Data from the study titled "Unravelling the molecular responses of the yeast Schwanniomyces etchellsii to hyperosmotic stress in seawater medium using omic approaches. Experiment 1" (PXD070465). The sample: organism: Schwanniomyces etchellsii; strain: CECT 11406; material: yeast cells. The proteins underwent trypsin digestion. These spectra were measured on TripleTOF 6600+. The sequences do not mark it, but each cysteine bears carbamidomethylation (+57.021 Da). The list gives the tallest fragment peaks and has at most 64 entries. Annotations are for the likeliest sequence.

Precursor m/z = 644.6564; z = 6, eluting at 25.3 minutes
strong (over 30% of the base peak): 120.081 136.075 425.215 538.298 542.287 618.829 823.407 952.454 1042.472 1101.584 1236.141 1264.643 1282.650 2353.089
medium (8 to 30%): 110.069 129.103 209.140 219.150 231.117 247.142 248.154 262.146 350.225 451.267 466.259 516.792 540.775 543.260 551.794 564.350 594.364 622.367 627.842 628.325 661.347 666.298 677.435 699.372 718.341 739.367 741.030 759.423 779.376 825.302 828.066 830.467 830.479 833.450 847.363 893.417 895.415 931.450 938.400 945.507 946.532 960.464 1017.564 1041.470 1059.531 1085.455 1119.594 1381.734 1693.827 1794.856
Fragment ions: 425.215 -> y3 | 538.298 -> y4 | 823.407 -> y7 | 952.454 -> y8 | 540.775 -> y9^2 | 699.372 -> y12^2 | 542.287 -> y14^3 | 945.507 -> y17^2 | 741.030 -> y20^3 | 828.066 -> y22^3 | 622.367 -> b6 | 759.423 -> b7 | 830.467 -> b8 | 466.259 -> b9^2 | 516.792 -> b10^2 | 1119.594 -> b11 | 1282.650 -> b12 | 1381.734 -> b13 | 2353.089 -> b22 | 1101.584 -> b11-H2O | 551.794 -> b11-NH3^2 | 1264.643 -> b12-H2O | 219.150 -> internal-VF-CO | 247.142 -> internal-VF | 110.069 -> imm H | 120.081 -> imm F | 136.075 -> imm Y
Putative peptide: SRAPPIHATTSYVFNDSEHGANLFGLKEPGMIYSR (0.99)
PTMs: none | Error: +1.3 ppm | Bonds covered: 18 of 34 | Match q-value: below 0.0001 | Precursor neutral mass: 3861.895 Da